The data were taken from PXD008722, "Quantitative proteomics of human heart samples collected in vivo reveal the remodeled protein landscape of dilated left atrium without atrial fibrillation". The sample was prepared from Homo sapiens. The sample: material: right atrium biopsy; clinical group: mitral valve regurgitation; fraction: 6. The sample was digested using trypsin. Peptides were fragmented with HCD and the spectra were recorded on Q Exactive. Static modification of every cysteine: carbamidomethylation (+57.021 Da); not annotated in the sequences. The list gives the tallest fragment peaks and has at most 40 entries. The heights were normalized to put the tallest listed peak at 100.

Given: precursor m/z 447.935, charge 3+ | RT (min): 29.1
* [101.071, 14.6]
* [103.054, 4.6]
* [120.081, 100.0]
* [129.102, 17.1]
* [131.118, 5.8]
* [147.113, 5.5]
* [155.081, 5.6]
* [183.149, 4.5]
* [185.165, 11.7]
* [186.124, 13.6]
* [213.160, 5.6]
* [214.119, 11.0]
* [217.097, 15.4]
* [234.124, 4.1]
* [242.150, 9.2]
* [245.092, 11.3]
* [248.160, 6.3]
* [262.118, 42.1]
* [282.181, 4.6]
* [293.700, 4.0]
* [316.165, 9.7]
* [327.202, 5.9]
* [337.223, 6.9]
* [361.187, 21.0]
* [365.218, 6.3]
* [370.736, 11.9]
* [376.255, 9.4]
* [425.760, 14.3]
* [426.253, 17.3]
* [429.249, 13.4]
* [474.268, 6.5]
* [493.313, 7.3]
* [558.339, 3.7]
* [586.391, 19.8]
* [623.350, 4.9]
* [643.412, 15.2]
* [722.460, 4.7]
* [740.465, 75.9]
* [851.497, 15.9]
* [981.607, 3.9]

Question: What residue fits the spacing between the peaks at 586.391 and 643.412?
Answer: Observed difference: 57.021. Matching residue: glycine (G). Residue mass: 57.021.

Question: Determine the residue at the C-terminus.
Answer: Lysine, i.e. K.

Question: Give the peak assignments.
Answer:
- 101.071: imm. Q
- 120.081: imm. F
- 129.102: y(1)-H2O
- 147.113: y(1)
- 155.081: internal-PG
- 185.165: internal-VI-CO
- 186.124: internal-NV-CO
- 213.160: internal-VI
- 214.119: internal-NV
- 234.124: a(2)
- 242.150: internal-IQ
- 245.092: b(2)-NH3
- 248.160: y(2)
- 262.118: b(2)
- 293.700: y(5)++
- 327.202: internal-NVI
- 361.187: b(3)
- 365.218: internal-PGPI
- 370.736: y(7)++
- 376.255: y(3)
- 425.760: y(8)-H2O++
- 426.253: y(8)-NH3++
- 474.268: b(4)
- 493.313: internal-PGPIK
- 586.391: y(5)
- 643.412: y(6)
- 722.460: y(7)-H2O
- 740.465: y(7)
- 851.497: y(8)-NH3
- 981.607: y(9)

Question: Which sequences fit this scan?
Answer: FNVIQPGPIKTK 99%

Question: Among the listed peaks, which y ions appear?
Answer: y1, y2, y3, y5, y6, y7 and y9.

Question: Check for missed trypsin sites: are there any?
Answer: Missed cleavage count: 1; located after K10.

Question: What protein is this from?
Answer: 2,4-dienoyl-CoA reductase [(3E)-enoyl-CoA-producing], mitochondrial (DECR1, Q16698), residues 235 to 246.